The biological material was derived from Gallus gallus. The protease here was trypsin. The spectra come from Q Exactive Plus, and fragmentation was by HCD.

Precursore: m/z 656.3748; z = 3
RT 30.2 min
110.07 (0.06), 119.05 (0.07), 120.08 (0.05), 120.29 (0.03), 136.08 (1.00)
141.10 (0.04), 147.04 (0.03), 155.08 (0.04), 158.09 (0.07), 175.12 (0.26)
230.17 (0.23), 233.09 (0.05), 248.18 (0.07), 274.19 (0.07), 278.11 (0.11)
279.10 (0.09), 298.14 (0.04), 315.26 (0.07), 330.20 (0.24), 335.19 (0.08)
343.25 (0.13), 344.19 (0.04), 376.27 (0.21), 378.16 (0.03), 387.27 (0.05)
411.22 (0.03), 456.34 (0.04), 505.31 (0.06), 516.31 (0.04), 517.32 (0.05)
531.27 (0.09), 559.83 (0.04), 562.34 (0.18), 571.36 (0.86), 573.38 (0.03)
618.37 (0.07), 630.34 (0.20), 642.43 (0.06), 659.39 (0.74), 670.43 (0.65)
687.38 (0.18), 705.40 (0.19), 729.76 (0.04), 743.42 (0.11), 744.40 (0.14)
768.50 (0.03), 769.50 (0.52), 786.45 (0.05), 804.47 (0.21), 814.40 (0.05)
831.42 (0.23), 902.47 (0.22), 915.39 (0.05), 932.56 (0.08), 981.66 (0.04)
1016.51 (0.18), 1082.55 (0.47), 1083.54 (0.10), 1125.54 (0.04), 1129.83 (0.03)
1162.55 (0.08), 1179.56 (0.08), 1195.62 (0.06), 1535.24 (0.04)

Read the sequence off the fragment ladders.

Taking the precursor at m/z 656.3748 with its charge of 3+, we get a neutral mass of 1966.103 Da.

y fragments, read from the C-terminus, starting with one water and one proton (19.018):
y1 376.27: +357.25 = K(+229.16)
y2 505.31: +129.04 = E
y3 562.34: +57.03 = G
y4 659.39: +97.05 = P
Between the last y ion and the whole peptide (MH+): 1307.72 = residues not identified by this step

b series, read from the N-terminus, beginning at a proton (1.007):
b1 343.25: +342.24 = L/I with the terminal +229.16
b3 517.32: +174.07 = perhaps S + S
b4 618.37: +101.05 = T
b5 705.40: +87.03 = S
b6 804.47: +99.07 = V
b8 1082.55: +278.08 = perhaps D + Y, or M + M(+15.99) (order unknown)
b9 1195.62: +113.07 = L/I

Between the cleavages of b 1195.62 and y 659.39, by the precursor mass: 113.11 = L/I

Combined: (tmt)-L<174.07>TSV<278.08>LLPGEK(tmt). These steps give only the mass of each gap. L stands for leucine or isoleucine, which have the same mass.

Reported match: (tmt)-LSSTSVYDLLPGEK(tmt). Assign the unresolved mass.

SS accounts for the 174.07 gap (calc. 174.064).
YD accounts for the 278.08 gap (calc. 278.090).
Peptide mass: 1966.103 Da (calculated).

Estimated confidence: 0.99
Assigned peaks: imm(Y) = 136.08, int. PG = 155.08, tag ion = 230.17, int. YD = 279.10, a_1 = 315.26, y_4++ = 330.20, b_1 = 343.25, y_1 = 376.27, y_2 = 505.31, b_3 = 517.32, y_3 = 562.34, b_4 = 618.37, y_4 = 659.39, b_5-H2O = 687.38, b_5 = 705.40, b_6-H2O = 786.45, b_6 = 804.47, b_8 = 1082.55, b_9 = 1195.62